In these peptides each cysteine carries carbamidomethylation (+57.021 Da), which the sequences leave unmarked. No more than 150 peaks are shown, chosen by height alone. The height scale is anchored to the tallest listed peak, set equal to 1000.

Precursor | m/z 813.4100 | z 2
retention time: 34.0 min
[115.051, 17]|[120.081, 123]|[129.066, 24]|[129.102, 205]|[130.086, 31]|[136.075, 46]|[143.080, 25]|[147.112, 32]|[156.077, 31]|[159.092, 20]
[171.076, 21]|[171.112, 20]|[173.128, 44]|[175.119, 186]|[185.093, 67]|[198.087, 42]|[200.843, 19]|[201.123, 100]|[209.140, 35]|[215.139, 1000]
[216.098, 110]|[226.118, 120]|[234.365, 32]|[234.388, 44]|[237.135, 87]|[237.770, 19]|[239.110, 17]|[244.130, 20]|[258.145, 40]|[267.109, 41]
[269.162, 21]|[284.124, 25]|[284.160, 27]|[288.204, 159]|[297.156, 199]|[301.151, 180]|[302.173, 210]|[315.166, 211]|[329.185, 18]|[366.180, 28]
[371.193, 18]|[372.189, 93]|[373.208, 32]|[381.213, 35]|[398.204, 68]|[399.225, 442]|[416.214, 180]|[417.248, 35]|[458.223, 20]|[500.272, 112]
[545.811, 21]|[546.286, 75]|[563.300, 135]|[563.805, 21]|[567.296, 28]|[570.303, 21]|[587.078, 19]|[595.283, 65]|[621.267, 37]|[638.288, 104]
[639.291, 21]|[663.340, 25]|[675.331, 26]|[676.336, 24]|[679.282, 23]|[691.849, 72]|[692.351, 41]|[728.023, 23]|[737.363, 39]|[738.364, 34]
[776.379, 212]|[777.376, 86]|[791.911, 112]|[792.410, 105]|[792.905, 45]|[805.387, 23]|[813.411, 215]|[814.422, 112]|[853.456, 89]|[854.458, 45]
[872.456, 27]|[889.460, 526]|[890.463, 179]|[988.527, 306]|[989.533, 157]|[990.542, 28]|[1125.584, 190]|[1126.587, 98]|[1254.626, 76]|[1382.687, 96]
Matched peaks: 175.12 -> y1+ +R, 288.20 -> y2+ +L, 417.25 -> y3+ +E, 546.29 -> y4+ +E, 675.33 -> y5+ +E, 776.38 -> y6+ +T, 889.46 -> y7+ +I, 988.53 -> y8+ +V, 1125.58 -> y9+ +H, 563.30 -> y9++, 1254.63 -> y10+ +E, 663.34 -> y11++ +A, 1382.69 -> y12+ +G, 691.85 -> y12++, 244.13 -> b2+ +(+43.01)-SL, 301.15 -> b3+ +G, 372.19 -> b4+ +A, 638.29 -> b6+ +EH, 737.36 -> b7+ +V, 226.12 -> b2-H2O+, 813.41 -> prec++, 366.18 -> EHV internal, 371.19 -> LGAE internal, 563.81 -> y9++ isotope, 639.29 -> b6+ isotope, 692.35 -> y12++ isotope, 738.36 -> b7+ isotope, 777.38 -> y6+ isotope, 890.46 -> y7+ isotope, 989.53 -> y8+ isotope, 990.54 -> y8+ 2nd isotope, 1126.59 -> y9+ isotope
Best match: (+43.01)-SLGAEHVITEEELR - 99%
Modified residues: carbamylation on the N-terminus | Chemical formula: C68H112N20O26 | Calculated mass: 1624.8057 Da | Error: -0.1 ppm | Bond coverage: 12 of 13 | Organism: Homo sapiens | Measured neutral mass: 1624.805 Da

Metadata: Taxonomy: Homo sapiens. Conditions of this sample: material: lung tissue; clinical group: lung squamous cell carcinoma tumor; method: label-free LC-MS/MS, Q Exactive, basic reversed-phase fractionation; fraction: bRPLC fraction 01. Digest: trypsin. Peptide fragmentation: HCD.